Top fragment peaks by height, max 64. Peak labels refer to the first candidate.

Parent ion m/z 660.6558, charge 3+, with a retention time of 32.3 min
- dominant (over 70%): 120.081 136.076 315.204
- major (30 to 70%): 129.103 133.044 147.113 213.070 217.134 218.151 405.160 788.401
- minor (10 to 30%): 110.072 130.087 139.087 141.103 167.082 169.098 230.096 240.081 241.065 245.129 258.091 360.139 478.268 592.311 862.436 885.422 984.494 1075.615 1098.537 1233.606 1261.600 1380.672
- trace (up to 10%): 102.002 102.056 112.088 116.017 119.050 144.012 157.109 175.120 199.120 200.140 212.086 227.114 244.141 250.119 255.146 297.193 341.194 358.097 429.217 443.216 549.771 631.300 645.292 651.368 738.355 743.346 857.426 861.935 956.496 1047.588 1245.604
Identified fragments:
102.056 → immonium E
112.088 → immonium R-NH3
120.081 → immonium F
129.103 → y1-H2O
130.087 → y1-NH3
133.044 → a1
136.076 → immonium Y
141.103 → int. PA-CO
147.113 → y1
169.098 → int. PA
200.140 → y2-H2O
217.134 → int. PF-CO
218.151 → y2
230.096 → a2
240.081 → b2-H2O
244.141 → int. SR
245.129 → int. PF
258.091 → b2
297.193 → y3-H2O
315.204 → y3
341.194 → int. PSR
405.160 → b3
429.217 → int. PFPS
478.268 → y4
592.311 → y5
645.292 → b11^2
788.401 → y14^2
861.935 → y15^2
862.436 → y15^2 M+1
Assignment: C(cam)PFPSRPENGFVNYPAK - confident
Molecular formula: C90H130N24O25S | Theoretical neutral mass: 1978.9360 Da | Precursor mass error: +4.8 ppm | Share of listed intensity explained: 68% | Backbone bonds with an ion: 8 of 16 | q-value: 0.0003 | Organism: Equus caballus

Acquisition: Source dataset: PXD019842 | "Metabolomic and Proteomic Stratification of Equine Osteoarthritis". Material from Equus caballus was analysed. The sample: material: synovial fluid; extract: native (no depletion). Digestion enzyme: trypsin. Mass spectrometer: Q Exactive.